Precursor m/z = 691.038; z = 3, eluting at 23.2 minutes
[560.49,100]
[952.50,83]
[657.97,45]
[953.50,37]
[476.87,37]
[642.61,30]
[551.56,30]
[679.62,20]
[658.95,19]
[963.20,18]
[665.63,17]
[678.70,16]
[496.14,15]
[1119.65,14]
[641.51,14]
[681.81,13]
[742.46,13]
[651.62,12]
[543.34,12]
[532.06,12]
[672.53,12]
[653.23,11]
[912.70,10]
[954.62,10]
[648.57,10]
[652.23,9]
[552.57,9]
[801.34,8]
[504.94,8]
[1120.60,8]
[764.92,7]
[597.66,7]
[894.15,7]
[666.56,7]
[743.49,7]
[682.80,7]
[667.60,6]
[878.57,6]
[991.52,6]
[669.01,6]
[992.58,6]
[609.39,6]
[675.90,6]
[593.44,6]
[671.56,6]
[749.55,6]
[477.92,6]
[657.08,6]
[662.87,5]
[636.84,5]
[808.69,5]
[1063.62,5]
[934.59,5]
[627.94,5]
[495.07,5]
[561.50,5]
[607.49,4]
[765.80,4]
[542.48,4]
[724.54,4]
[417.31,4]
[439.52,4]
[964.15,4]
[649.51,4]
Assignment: [Formyl]-KKGQHAAEIQPLAQSHATK - more likely than not, 80%
Observed mass: 2070.092 Da
Matched peaks:
[560.49,100] = b10 2+
[952.50,83] = y9
[657.97,45] = unknown
[953.50,37] = y9 isotope
[476.87,37] = y9 2+
[642.61,30] = b18 3+
[551.56,30] = b10-H2O 2+
[679.62,20] = unknown
[658.95,19] = unknown
[963.20,18] = b18 2+
[665.63,17] = b12 2+
[678.70,16] = unknown
[496.14,15] = b9 2+
[1119.65,14] = b10
[641.51,14] = unknown
[681.81,13] = unknown
[742.46,13] = y7
[651.62,12] = unknown
[543.34,12] = y5
[532.06,12] = y10-H2O 2+
[672.53,12] = unknown
[653.23,11] = unknown
[912.70,10] = b17 2+
[954.62,10] = unknown
[648.57,10] = unknown
[652.23,9] = unknown
[552.57,9] = unknown
[801.34,8] = y15 2+
[504.94,8] = unknown
[1120.60,8] = b10 isotope
[764.92,7] = b14 2+
[597.66,7] = unknown
[894.15,7] = y17 2+
[666.56,7] = unknown
[743.49,7] = y7 isotope
[682.80,7] = unknown
[667.60,6] = unknown
[878.57,6] = b8
[991.52,6] = b9
[669.01,6] = unknown
[992.58,6] = unknown
[609.39,6] = unknown
[675.90,6] = unknown
[593.44,6] = unknown
[671.56,6] = unknown
[749.55,6] = b7
[477.92,6] = unknown
[657.08,6] = unknown
[662.87,5] = unknown
[636.84,5] = unknown
[808.69,5] = unknown
[1063.62,5] = y10-NH3
[934.59,5] = y9-H2O
[627.94,5] = unknown
[495.07,5] = unknown
[561.50,5] = unknown
[607.49,4] = b5
[765.80,4] = unknown
[542.48,4] = unknown
[724.54,4] = unknown
[417.31,4] = unknown
[439.52,4] = unknown
[964.15,4] = unknown
[649.51,4] = unknown

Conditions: Taxon: Mus musculus. Recorded for this sample: material: heart; extract: phosphopeptide enrichment (Fe-IMAC); method: LTQ Orbitrap Velos, CID ion trap MS/MS. Protein cleavage by trypsin. The fragments were produced by CID. Fragment masses are of low resolution, good to about 0.5 m/z.